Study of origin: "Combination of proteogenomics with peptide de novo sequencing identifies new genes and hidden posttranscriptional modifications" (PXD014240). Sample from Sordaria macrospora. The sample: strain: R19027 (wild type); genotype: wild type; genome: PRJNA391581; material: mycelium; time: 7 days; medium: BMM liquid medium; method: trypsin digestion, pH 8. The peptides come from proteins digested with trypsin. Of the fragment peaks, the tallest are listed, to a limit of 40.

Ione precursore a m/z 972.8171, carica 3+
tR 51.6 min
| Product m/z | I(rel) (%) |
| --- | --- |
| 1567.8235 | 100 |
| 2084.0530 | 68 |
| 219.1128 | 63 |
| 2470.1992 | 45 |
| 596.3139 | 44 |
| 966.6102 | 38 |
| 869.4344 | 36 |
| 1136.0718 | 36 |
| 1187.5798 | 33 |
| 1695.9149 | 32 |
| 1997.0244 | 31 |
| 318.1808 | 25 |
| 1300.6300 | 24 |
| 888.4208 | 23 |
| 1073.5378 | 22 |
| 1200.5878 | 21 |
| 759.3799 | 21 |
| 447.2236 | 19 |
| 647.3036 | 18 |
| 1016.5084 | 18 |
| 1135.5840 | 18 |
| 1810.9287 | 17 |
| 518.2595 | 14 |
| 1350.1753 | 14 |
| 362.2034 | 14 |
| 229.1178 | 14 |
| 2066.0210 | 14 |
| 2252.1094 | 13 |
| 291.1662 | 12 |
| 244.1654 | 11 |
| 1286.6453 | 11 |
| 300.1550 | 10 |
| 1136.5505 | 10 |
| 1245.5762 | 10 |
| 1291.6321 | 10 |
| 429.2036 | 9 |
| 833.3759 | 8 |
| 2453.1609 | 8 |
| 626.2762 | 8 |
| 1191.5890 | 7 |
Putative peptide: AFVEAEWSWDKPALVNGKEYPHASGK (prob. 0.99)
Mods: none
Precursor mass error: +1.8 ppm
Explained intensity: 74%
Bonds covered: 19 of 25
Source protein: Uncharacterized protein (SMACR_02671, A0A8S9A356)
Position in protein: 375-400
Protein's organism: Sordaria macrospora
Observed mass: 2915.429 Da
Annotation: y15 (1567.8235); y19 (2084.0530); b2 (219.1128); y22 (2470.1992); y6 (596.3139); y11 (1187.5798); y16 (1695.9149); y18 (1997.0244); b3 (318.1808); y8 (888.4208); y10 (1073.5378); b21-H2O 2+ (1200.5878); y7 (759.3799); b4 (447.2236); b6 (647.3036); y9 (1016.5084); y17 (1810.9287); b5 (518.2595); y4 (362.2034); int VE (229.1178); y20-H2O (2252.1094); y3 (291.1662); y12 (1286.6453); int VEA (300.1550); b7 (833.3759); y21-NH3 2+ (1191.5890)